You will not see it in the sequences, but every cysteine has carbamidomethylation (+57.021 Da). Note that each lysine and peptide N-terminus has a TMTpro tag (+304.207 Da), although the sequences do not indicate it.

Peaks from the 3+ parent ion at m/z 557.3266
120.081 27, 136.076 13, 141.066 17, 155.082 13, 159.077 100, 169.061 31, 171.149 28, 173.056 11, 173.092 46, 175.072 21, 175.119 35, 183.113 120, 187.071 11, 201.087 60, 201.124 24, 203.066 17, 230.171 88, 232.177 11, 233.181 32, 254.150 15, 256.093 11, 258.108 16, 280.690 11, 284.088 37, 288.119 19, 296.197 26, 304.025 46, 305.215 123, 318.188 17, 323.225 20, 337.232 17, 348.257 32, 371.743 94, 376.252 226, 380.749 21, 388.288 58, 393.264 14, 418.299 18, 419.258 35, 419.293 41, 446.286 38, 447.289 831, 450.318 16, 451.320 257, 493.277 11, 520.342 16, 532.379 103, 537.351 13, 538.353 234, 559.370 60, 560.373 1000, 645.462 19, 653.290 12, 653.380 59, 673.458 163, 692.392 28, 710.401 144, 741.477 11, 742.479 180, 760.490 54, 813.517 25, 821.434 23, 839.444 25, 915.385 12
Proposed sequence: AAIISAEGDSK (secure, 99%)
Modifications: only the fixed ones; Theoretical neutral mass: 1668.9543 Da; Mass error: +2.2 ppm; Explained intensity: 83%; Backbone bonds with an ion: 10 of 10; Stretches of unproven order: none
Marked peaks: y1 at 451.320; y2 at 538.353; y3 at 653.380; y4 at 710.401; y5 at 839.444; b1 at 376.252; b2 at 447.289; b3 at 560.373; b4 at 673.458; b5 at 760.490; y2-H2O at 520.342; y3-H2O^2+ at 318.188; y4-H2O at 692.392; y5-H2O at 821.434; b5-H2O at 742.479; b6-H2O at 813.517; a1 at 348.257; a2 at 419.293; a3 at 532.379; a4 at 645.462; int(SA-H2O) at 141.066; int(SA) at 159.077; int(EG-H2O) at 169.061; int(GD) at 173.056; int(AE-CO) at 173.092; int(DS-CO) at 175.072; int(IS-H2O) at 183.113; int(EG) at 187.071; int(AE) at 201.087; int(IS) at 201.124; int(DS) at 203.066; int(AEG) at 258.108; int(SAE) at 288.119; cleaved tag at 305.215

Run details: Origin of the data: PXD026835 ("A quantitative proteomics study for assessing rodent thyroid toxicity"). In terms of species, the sample is from Rattus norvegicus. Male Wistar rats were fed the direct thyroid toxicant propylthiouracil or the indirect toxicant phenytoin at two doses for 2 or 4 weeks, or 4 weeks plus 2 weeks recovery, with vehicle-diet controls, to study thyroid toxicity by multi-omics. Liver and thyroid proteomes were measured in TMTpro 16-plex mixes, each combining treatment groups, controls and a pooled reference. The runs here are the two fractions of one liver TMT mix. Sample details: strain: Wistar (RjHan:WI), male; material: liver; fraction: 1. Digestion of the proteins employed trypsin. The measurements used Q Exactive HF as the mass spectrometer and HCD for fragmentation.